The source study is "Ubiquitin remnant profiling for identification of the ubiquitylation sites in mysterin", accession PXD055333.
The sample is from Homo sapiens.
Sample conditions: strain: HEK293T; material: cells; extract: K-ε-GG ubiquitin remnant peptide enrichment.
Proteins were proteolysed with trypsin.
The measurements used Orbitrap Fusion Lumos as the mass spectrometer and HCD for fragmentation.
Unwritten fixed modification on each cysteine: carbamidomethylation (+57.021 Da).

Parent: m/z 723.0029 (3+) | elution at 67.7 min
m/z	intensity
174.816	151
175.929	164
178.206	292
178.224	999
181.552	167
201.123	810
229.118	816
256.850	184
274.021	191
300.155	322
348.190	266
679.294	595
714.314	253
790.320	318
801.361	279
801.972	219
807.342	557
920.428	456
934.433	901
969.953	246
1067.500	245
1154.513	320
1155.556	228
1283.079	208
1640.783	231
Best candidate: DLAPK[GG]CDVSFLQSEDGSGK
Reliability: 0.90
Elemental formula: C90H143N25O35S | Monoisotopic mass: 2165.9899 Da | Error: -1.4 ppm | Backbone bonds with an ion: 8 of 18 | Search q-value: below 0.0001 | Protein match: Hexokinase-2 (HK2, P52789) | Protein positions: 881-899 | Measured neutral mass: 2165.987 Da | Order taken from the database: D1-L2, P4-V8, S13-D15, G16-K19
Fragment ions:
174.816	151	unassigned
175.929	164	unassigned
178.206	292	unassigned
178.224	999	unassigned
181.552	167	unassigned
201.123	810	a_2
229.118	816	b_2
256.850	184	unassigned
274.021	191	unassigned
300.155	322	b_3
348.190	266	y_4
679.294	595	y_7
714.314	253	unassigned
790.320	318	y_8-17
801.361	279	internal-PK[GG]CDVS
801.972	219	unassigned
807.342	557	y_8
920.428	456	y_9
934.433	901	y_16(2+)
969.953	246	y_17(2+)
1067.500	245	y_10
1154.513	320	y_11
1155.556	228	unassigned
1283.079	208	unassigned
1640.783	231	unassigned